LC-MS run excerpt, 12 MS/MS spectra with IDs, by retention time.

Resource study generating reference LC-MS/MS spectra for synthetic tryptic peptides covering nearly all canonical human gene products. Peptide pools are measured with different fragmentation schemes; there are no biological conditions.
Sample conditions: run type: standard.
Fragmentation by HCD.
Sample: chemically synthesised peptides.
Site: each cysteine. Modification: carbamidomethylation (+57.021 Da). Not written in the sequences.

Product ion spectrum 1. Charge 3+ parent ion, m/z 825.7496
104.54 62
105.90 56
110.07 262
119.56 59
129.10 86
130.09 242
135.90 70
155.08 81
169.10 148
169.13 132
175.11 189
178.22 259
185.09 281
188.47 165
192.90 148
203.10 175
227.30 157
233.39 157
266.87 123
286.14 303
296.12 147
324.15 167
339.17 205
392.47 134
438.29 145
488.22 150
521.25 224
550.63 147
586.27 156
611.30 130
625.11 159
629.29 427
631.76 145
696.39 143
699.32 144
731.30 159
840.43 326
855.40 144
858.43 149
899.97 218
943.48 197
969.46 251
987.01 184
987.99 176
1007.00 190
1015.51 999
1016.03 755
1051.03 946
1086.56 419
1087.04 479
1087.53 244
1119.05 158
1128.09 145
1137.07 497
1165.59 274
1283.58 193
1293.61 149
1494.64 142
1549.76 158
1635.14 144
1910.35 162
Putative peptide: TTTAAGSSHSRPGVPVEGSPGRNPGV [0.90]
Annotation: 110.07 (immonium H); 155.08 (int(PG)); 175.11 (y2); 185.09 (b2-H2O); 203.10 (b2); 286.14 (b3-H2O); 696.39 (y7); 840.43 (y9); 899.97 (y18(2+)); 943.48 (y19(2+)); 969.46 (y10); 987.01 (y20(2+)); 1007.00 (y21-NH3(2+)); 1015.51 (y21(2+)); 1051.03 (y22(2+)); 1086.56 (y23(2+)); 1128.09 (y24-H2O(2+)); 1137.07 (y24(2+)); 1165.59 (y12); 1293.61 (b14-NH3)

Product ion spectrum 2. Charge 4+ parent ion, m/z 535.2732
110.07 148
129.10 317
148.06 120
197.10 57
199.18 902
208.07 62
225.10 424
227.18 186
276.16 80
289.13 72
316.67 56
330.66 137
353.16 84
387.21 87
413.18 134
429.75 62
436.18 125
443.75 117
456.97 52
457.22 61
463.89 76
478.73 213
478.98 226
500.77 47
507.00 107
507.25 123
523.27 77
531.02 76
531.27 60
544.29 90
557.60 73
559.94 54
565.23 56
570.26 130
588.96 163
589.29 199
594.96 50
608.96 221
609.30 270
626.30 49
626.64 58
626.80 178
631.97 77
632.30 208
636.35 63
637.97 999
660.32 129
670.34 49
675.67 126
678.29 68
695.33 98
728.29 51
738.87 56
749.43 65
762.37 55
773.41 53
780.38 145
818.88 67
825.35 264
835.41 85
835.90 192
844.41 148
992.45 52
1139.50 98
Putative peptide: LISHQGIHIGEKPYECKE [0.99]
Annotation: 110.07 (immonium H); 148.06 (y1); 197.10 (int(SH-CO)); 199.18 (a2); 225.10 (int(SH)); 227.18 (b2); 276.16 (y2); 289.13 (int(CK)); 353.16 (int(SHQ)); 413.18 (y6(2+)); 436.18 (y3); 443.75 (b8(2+)); 456.97 (y15(4+)); 457.22 (y15(4+) 13C); 463.89 (y11(3+)); 478.73 (y16(4+)); 478.98 (y16(4+) 13C); 507.00 (y17(4+)); 507.25 (y17(4+) 13C); 531.02 (precursor-NH3(4+)); 531.27 (precursor-NH3(4+) 13C); 565.23 (y4); 570.26 (y9(2+)); 608.96 (y15(3+)); 609.30 (y15(3+) 13C); 626.80 (y10(2+)); 636.35 (b6); 637.97 (y16(3+)); 675.67 (y17(3+)); 678.29 (int(PYECK)); 695.33 (y11(2+)); 728.29 (y5); 749.43 (b7); 780.38 (y13(2+)); 825.35 (y6); 835.41 (y14-H2O(2+)); 835.90 (y14-NH3(2+)); 844.41 (y14(2+)); 1139.50 (y9)

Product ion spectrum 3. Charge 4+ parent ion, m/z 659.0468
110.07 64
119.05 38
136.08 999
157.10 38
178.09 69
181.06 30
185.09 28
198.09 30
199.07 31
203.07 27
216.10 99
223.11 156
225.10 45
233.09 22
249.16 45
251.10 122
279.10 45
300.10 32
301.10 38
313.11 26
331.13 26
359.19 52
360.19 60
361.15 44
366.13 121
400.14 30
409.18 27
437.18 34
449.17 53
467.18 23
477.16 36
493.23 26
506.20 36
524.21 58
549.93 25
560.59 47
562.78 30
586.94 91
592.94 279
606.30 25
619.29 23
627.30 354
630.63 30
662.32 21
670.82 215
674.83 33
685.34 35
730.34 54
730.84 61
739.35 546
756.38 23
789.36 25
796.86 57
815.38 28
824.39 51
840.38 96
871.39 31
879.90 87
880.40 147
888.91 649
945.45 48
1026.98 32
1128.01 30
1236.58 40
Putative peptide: YSQSDYLPSDHSPGYYAGGQRRE [0.90]
Annotation: 110.07 (immonium H); 136.08 (immonium Y); 157.10 (int(PS-CO)); 185.09 (int(PS)); 198.09 (int(SQ-H2O)); 203.07 (int(SD)); 216.10 (int(SQ)); 223.11 (a2); 225.10 (int(HS)); 233.09 (b2-H2O); 251.10 (b2); 279.10 (int(DY)); 313.11 (int(QSD-H2O)); 331.13 (int(QSD)); 361.15 (b3-H2O); 366.13 (int(SDY)); 449.17 (b4-NH3); 493.23 (y13(3+)); 524.21 (int(PSDHS)); 560.59 (y15(3+)); 592.94 (y16(3+)); 627.30 (y11(2+)); 630.63 (y17(3+)); 670.82 (y12(2+)); 685.34 (y6-NH3); 730.34 (y13-H2O(2+)); 730.84 (y13-NH3(2+)); 739.35 (y13(2+)); 756.38 (y7-NH3); 796.86 (y14(2+)); 840.38 (y15(2+)); 879.90 (y16-H2O(2+)); 880.40 (y16-NH3(2+)); 888.91 (y16(2+)); 945.45 (y17(2+)); 1026.98 (y18(2+)); 1128.01 (y20(2+)); 1236.58 (y11-NH3)

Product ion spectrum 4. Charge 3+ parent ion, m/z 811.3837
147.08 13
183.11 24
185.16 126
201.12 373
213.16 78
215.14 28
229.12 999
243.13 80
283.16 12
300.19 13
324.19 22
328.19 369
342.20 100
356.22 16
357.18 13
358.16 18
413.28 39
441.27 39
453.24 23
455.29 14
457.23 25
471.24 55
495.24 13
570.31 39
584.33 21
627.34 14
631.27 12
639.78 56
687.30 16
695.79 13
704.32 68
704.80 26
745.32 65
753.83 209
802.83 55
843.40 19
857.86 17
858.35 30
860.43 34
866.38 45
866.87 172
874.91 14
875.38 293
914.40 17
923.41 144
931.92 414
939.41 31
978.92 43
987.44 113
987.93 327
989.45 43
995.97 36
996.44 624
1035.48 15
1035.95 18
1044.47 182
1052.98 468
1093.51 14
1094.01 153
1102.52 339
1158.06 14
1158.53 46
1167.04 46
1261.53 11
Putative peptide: VEVIELQDVECEERPRGSSSN [0.99]
Annotation: 185.16 (int(VI-CO)); 201.12 (a2); 213.16 (int(VI)); 215.14 (int(IE-CO)); 229.12 (b2); 243.13 (int(IE)); 300.19 (a3); 324.19 (int(EVI-H2O)); 328.19 (b3); 342.20 (int(EVI)); 356.22 (int(IEL)); 357.18 (int(LQD)); 413.28 (a4); 441.27 (b4); 455.29 (int(VIEL)); 471.24 (int(EVIE)); 495.24 (y9(2+)); 570.31 (b5); 631.27 (y11-NH3(2+)); 639.78 (y11(2+)); 687.30 (y7-NH3); 695.79 (y12-NH3(2+)); 745.32 (y13-NH3(2+)); 753.83 (y13(2+)); 802.83 (y14-NH3(2+)); 860.43 (y8); 866.38 (y15-H2O(2+)); 866.87 (y15-NH3(2+)); 875.38 (y15(2+)); 923.41 (y16-NH3(2+)); 931.92 (y16(2+)); 987.44 (y17-H2O(2+)); 987.93 (y17-NH3(2+)); 996.44 (y17(2+)); 1044.47 (y18-NH3(2+)); 1052.98 (y18(2+)); 1093.51 (y19-H2O(2+)); 1094.01 (y19-NH3(2+)); 1102.52 (y19(2+)); 1158.53 (y20-NH3(2+)); 1167.04 (y20(2+)); 1261.53 (y11-NH3)

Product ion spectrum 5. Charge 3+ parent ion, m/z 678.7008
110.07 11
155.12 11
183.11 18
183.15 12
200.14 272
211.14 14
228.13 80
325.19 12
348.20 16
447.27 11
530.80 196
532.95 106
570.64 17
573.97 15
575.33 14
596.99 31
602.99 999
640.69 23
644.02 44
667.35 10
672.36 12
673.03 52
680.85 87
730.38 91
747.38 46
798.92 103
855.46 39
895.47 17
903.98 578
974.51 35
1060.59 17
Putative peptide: NIPLHVNADLPSFGRVRE [0.90]
Annotation: 110.07 (immonium H); 183.15 (int(IP-CO)); 200.14 (a2); 211.14 (int(IP)); 228.13 (b2); 325.19 (b3); 348.20 (int(PLH)); 447.27 (int(PLHV)); 530.80 (y9(2+)); 570.64 (y15(3+)); 575.33 (b5); 602.99 (y16(3+)); 640.69 (y17(3+)); 673.03 (precursor-NH3(3+)); 680.85 (y12(2+)); 730.38 (y13(2+)); 798.92 (y14(2+)); 855.46 (y15(2+)); 895.47 (y16-NH3(2+)); 903.98 (y16(2+)); 974.51 (b9); 1060.59 (y9)

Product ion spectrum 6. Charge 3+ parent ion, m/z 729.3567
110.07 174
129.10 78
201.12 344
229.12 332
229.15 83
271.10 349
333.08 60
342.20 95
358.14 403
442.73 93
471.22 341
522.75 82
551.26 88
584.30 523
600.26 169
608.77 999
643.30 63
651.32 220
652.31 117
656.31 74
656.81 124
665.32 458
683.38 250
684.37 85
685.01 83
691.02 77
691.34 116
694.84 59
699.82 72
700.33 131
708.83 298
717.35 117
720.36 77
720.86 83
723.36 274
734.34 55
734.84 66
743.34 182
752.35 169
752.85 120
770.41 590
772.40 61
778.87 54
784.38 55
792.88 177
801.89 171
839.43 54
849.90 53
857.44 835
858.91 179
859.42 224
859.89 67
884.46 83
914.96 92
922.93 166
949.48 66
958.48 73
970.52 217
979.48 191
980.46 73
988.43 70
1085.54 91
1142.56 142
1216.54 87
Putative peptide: DLIKHYNCGDLSSVILSHD [0.99]
Annotation: 110.07 (immonium H); 201.12 (a2); 229.12 (b2); 271.10 (y2); 333.08 (int(CGD)); 342.20 (b3); 358.14 (y3); 442.73 (b7(2+)); 471.22 (y4); 522.75 (b8(2+)); 551.26 (b9(2+)); 584.30 (y5); 600.26 (b10-NH3(2+)); 608.77 (b10(2+)); 656.31 (b11-H2O(2+)); 656.81 (b11-NH3(2+)); 665.32 (b11(2+)); 683.38 (y6); 691.02 (y18(3+)); 699.82 (b12-H2O(2+)); 700.33 (b12-NH3(2+)); 708.83 (b12(2+)); 723.36 (precursor-H2O(3+)); 743.34 (b13-H2O(2+)); 752.35 (b13(2+)); 792.88 (b14-H2O(2+)); 801.89 (b14(2+)); 839.43 (y8-H2O); 849.90 (b15-NH3(2+)); 857.44 (y8); 884.46 (b7); 914.96 (b16(2+)); 922.93 (y16(2+)); 949.48 (b17-H2O(2+)); 958.48 (b17(2+)); 970.52 (y9); 979.48 (y17(2+)); 1085.54 (y10); 1142.56 (y11); 1216.54 (b10)

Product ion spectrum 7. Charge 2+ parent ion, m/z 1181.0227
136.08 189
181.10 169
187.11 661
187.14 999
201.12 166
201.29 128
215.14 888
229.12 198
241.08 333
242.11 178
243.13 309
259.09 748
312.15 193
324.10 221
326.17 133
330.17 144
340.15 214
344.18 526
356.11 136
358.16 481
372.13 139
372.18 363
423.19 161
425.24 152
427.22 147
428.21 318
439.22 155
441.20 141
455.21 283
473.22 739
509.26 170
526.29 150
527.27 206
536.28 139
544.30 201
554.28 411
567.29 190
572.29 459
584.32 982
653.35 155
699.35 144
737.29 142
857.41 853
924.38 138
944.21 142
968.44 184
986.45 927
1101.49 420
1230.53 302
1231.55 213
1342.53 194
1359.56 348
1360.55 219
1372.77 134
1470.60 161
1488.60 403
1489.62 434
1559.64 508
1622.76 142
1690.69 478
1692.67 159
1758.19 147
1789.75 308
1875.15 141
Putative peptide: TLEEVVMAEEEDEGTDRPGSPA [0.99]
Annotation: 187.11 (y2); 187.14 (a2); 201.12 (int(EV-CO)); 215.14 (b2); 229.12 (int(EV)); 241.08 (int(EE-H2O)); 242.11 (int(PGS)); 243.13 (int(LE)); 259.09 (int(EE)); 326.17 (b3-H2O); 340.15 (int(EEV-H2O)); 344.18 (b3); 358.16 (int(EEV)); 372.18 (int(LEE)); 428.21 (y5); 455.21 (b4-H2O); 473.22 (b4); 544.30 (a5); 554.28 (b5-H2O); 567.29 (y6-NH3); 572.29 (b5); 584.32 (y6); 653.35 (b6-H2O); 699.35 (y7); 857.41 (y9); 968.44 (y10-H2O); 986.45 (y10); 1101.49 (y11); 1230.53 (y12); 1342.53 (y13-NH3); 1359.56 (y13); 1470.60 (y14-H2O); 1488.60 (y14); 1559.64 (y15); 1690.69 (y16); 1789.75 (y17)

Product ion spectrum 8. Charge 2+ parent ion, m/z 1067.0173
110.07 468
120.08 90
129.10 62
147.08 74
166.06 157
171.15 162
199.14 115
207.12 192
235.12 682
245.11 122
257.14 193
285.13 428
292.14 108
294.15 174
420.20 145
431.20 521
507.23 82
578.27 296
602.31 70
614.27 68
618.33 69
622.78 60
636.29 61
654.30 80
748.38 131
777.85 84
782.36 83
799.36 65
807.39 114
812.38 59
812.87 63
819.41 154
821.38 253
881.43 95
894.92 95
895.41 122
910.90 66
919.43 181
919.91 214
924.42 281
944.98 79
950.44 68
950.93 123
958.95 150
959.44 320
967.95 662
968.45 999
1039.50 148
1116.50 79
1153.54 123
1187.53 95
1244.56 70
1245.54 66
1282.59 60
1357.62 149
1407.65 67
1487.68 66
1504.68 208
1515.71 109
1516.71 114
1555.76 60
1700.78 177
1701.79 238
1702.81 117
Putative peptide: VVPHGQSFQNGYAGIFHFQ [0.99]
Annotation: 110.07 (immonium H); 120.08 (immonium F); 147.08 (y1); 171.15 (a2); 199.14 (b2); 207.12 (int(PH-CO)); 235.12 (int(PH)); 257.14 (int(FH-CO)); 285.13 (int(FH)); 292.14 (int(PHG)); 294.15 (y2); 420.20 (int(PHGQ)); 431.20 (y3); 507.23 (int(PHGQS)); 578.27 (y4); 618.33 (b6); 654.30 (int(PHGQSF)); 748.38 (y6); 819.41 (y7); 910.90 (y16-NH3(2+)); 919.43 (y16(2+)); 958.95 (y17-H2O(2+)); 959.44 (y17-NH3(2+)); 967.95 (y17(2+)); 968.45 (y17(2+) 13C); 1039.50 (y9); 1153.54 (y10); 1515.71 (y13); 1516.71 (y13 13C); 1555.76 (b15); 1700.78 (y15); 1701.79 (y15 13C); 1702.81 (b16)

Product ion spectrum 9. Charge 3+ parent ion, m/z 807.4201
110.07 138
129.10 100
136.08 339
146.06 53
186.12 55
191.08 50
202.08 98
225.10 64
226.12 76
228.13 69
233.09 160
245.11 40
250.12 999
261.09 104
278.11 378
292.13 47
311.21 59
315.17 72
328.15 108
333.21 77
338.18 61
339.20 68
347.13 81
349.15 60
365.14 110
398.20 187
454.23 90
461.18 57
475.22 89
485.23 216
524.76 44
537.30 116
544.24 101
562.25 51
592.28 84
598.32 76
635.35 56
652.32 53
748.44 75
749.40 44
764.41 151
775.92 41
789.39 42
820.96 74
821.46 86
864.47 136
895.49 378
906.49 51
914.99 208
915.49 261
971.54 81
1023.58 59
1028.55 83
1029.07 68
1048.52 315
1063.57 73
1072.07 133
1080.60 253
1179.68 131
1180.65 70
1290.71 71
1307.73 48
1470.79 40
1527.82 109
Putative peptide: NYSNLTSLGYQVGKPSLISHLE [0.99]
Annotation: 110.07 (immonium H); 136.08 (immonium Y); 186.12 (int(GK)); 202.08 (int(SN)); 225.10 (int(SH)); 228.13 (int(NL)); 250.12 (a2); 261.09 (b2-NH3); 278.11 (b2); 292.13 (int(YQ)); 315.17 (int(SNL)); 338.18 (int(ISH)); 347.13 (b3-H2O); 349.15 (int(GYQ)); 365.14 (b3); 398.20 (y3); 461.18 (b4-H2O); 485.23 (y4); 592.28 (b5); 598.32 (y5); 635.35 (int(PSLISH)); 764.41 (y14(2+)); 820.96 (y15(2+)); 821.46 (y15(2+) 13C); 864.47 (y16(2+)); 895.49 (y8); 906.49 (y17-NH3(2+)); 914.99 (y17(2+)); 915.49 (y17(2+) 13C); 971.54 (y18(2+)); 1023.58 (y9); 1028.55 (y19(2+)); 1063.57 (y10-NH3); 1072.07 (y20(2+)); 1080.60 (y10); 1179.68 (y11); 1290.71 (y12-NH3); 1307.73 (y12); 1470.79 (y13); 1527.82 (y14)

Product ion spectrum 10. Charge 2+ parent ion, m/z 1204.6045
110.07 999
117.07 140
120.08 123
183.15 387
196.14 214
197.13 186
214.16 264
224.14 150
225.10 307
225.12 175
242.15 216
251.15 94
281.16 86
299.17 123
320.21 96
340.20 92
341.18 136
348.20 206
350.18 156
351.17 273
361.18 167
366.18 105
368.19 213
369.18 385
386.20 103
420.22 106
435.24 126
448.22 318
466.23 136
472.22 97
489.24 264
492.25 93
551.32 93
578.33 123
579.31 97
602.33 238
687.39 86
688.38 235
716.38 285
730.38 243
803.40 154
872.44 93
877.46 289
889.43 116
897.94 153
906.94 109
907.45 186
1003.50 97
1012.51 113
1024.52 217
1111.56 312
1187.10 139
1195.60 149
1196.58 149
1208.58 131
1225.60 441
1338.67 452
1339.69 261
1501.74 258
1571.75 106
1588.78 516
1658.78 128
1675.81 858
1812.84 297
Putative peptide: QLGSPLHSSYLNSFFQLQRGE [0.99]
Annotation: 110.07 (immonium H); 120.08 (immonium F); 214.16 (a2); 224.14 (b2-H2O); 225.10 (int(HS)); 225.12 (b2-NH3); 242.15 (b2); 251.15 (int(LH)); 281.16 (b3-H2O); 299.17 (b3); 348.20 (int(PLH)); 361.18 (y3); 368.19 (b4-H2O); 369.18 (b4-NH3); 386.20 (b4); 435.24 (int(SPLH)); 466.23 (b5-NH3); 472.22 (y4-NH3); 489.24 (y4); 578.33 (b6-H2O); 579.31 (b6-NH3); 602.33 (y5); 716.38 (b7-NH3); 730.38 (y6); 803.40 (b8-NH3); 877.46 (y7); 897.94 (y15-H2O(2+)); 906.94 (y15(2+)); 907.45 (y15(2+) 13C); 1003.50 (y17-NH3(2+)); 1024.52 (y8); 1111.56 (y9); 1195.60 (precursor-H2O(2+)); 1208.58 (y10-NH3); 1225.60 (y10); 1338.67 (y11); 1501.74 (y12); 1571.75 (y13-NH3); 1588.78 (y13); 1658.78 (y14-NH3); 1675.81 (y14); 1812.84 (y15)

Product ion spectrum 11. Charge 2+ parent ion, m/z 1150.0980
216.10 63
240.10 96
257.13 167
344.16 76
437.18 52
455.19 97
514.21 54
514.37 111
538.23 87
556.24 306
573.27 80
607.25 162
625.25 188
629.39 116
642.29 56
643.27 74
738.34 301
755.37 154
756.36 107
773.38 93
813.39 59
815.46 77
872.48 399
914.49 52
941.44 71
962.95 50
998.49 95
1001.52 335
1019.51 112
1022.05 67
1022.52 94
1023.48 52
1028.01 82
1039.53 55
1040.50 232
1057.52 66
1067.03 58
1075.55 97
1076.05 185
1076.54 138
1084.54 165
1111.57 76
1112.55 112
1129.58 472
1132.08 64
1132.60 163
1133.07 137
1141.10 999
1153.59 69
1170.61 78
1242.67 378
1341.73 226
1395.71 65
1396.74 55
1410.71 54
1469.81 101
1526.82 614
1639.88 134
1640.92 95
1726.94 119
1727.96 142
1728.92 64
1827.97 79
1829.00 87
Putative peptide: QQSQTSIGQVIQEGGEDRLIL [0.99]
Annotation: 216.10 (int(QS)); 240.10 (b2-NH3); 257.13 (b2); 344.16 (b3); 455.19 (b4-NH3); 514.37 (y4); 556.24 (b5-NH3); 573.27 (b5); 629.39 (y5); 642.29 (b6-H2O); 643.27 (b6-NH3); 755.37 (b7-H2O); 756.36 (b7-NH3); 773.38 (b7); 813.39 (b8-NH3); 815.46 (y7); 872.48 (y8); 914.49 (y17(2+)); 941.44 (b9-NH3); 962.95 (b18-NH3(2+)); 1001.52 (y9); 1019.51 (b19-NH3(2+)); 1022.05 (y19(2+)); 1028.01 (b19(2+)); 1039.53 (b10-H2O); 1040.50 (b10-NH3); 1057.52 (b10); 1075.55 (b20-H2O(2+)); 1076.05 (b20-NH3(2+)); 1084.54 (b20(2+)); 1111.57 (y10-H2O); 1112.55 (y10-NH3); 1129.58 (y10); 1141.10 (precursor-H2O(2+)); 1153.59 (b11-NH3); 1170.61 (b11); 1242.67 (y11); 1341.73 (y12); 1410.71 (b13-NH3); 1469.81 (y13); 1526.82 (y14); 1639.88 (y15); 1726.94 (y16); 1827.97 (y17)

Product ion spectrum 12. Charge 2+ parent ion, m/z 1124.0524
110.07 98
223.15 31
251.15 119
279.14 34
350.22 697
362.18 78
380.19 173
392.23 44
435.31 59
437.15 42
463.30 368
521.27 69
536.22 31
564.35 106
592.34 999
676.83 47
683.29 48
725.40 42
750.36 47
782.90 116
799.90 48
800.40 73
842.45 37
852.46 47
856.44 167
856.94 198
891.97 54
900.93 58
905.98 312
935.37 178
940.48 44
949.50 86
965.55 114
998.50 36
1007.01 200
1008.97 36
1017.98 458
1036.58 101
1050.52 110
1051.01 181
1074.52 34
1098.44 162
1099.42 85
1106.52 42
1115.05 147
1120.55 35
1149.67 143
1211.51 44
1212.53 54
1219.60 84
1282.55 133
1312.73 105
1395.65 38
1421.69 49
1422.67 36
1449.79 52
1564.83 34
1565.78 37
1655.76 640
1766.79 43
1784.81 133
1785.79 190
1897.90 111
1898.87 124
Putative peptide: VIHLEPYIALYHDFVSDSE [0.99]
Annotation: 110.07 (immonium H); 223.15 (int(IH-CO)); 251.15 (int(IH)); 350.22 (b3); 362.18 (int(HLE-H2O)); 380.19 (int(HLE)); 435.31 (a4); 437.15 (y4); 463.30 (b4); 536.22 (y5); 564.35 (a5); 592.34 (b5); 683.29 (y6); 725.40 (b12(2+)); 782.90 (b13(2+)); 852.46 (b7); 856.44 (b14(2+)); 856.94 (b14(2+) 13C); 905.98 (b15(2+)); 935.37 (y8); 940.48 (b16-H2O(2+)); 949.50 (b16(2+)); 965.55 (b8); 1007.01 (b17(2+)); 1008.97 (y17-H2O(2+)); 1017.98 (y17(2+)); 1036.58 (b9); 1050.52 (b18(2+)); 1074.52 (y18(2+)); 1098.44 (y9); 1115.05 (precursor-H2O(2+)); 1149.67 (b10); 1211.51 (y10); 1282.55 (y11); 1312.73 (b11); 1395.65 (y12); 1449.79 (b12); 1564.83 (b13); 1655.76 (y14); 1766.79 (y15-H2O); 1784.81 (y15); 1897.90 (y16)